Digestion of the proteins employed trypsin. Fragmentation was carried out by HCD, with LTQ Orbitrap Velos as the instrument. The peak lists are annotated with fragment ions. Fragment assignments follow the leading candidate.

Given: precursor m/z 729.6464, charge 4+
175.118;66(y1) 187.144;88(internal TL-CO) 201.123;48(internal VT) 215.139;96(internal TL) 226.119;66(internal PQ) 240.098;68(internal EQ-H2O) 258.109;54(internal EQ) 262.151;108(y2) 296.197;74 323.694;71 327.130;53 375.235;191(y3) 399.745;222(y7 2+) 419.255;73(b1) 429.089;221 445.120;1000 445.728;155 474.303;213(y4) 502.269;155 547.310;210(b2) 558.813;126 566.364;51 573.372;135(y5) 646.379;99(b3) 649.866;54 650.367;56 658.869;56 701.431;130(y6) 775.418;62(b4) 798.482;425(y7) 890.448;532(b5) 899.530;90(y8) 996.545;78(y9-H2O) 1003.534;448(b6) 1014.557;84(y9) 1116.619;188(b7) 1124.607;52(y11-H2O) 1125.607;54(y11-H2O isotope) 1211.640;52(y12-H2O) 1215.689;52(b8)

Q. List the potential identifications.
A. [+304.2054]-NQVEDLLVTLEQSGADTPQVVLSR
Match probability: 99%